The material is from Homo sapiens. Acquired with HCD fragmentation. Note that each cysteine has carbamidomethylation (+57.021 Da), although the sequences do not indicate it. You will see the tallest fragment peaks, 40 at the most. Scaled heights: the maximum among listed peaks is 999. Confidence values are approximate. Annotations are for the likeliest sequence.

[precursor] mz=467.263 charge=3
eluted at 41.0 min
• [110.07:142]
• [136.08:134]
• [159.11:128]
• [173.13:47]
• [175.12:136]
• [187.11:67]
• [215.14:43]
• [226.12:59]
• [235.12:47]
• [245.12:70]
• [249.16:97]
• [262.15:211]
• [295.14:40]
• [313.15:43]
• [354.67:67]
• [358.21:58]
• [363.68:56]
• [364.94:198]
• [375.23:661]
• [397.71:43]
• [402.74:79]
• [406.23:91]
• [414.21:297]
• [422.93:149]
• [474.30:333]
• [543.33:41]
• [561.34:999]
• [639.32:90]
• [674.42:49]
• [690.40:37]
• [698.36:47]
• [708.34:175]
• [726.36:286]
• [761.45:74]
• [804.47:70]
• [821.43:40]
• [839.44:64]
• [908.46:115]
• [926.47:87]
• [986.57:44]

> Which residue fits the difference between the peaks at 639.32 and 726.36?
The peaks are 87.04 apart, matching serine (S) with residue mass 87.03.

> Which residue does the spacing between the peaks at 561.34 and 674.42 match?
The match is leucine or isoleucine (L/I): gap 113.08, residue mass 113.08.

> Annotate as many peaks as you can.
110.07 [imm. H], 136.08 [imm. Y], 159.11 [internal SV-CO], 175.12 [y1], 187.11 [internal SV], 226.12 [internal PQ], 235.12 [internal HP], 245.12 [y2-NH3], 249.16 [a2], 262.15 [y2], 295.14 [internal PQS-H2O], 313.15 [internal PQS], 354.67 [b6-H2O++], 358.21 [y3-NH3], 363.68 [b6++], 375.23 [y3], 414.21 [b3], 474.30 [y4], 543.33 [y5-H2O], 561.34 [y5], 639.32 [b5], 674.42 [y6], 698.36 [a6], 708.34 [b6-H2O], 726.36 [b6], 761.45 [y7], 821.43 [b7-H2O], 839.44 [b7], 908.46 [b8-H2O], 926.47 [b8], 986.57 [y9]

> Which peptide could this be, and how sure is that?
YIHPQSLSVLSR
Reliability: firm, 99%

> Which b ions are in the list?
b3, b5, b6, b7 and b8.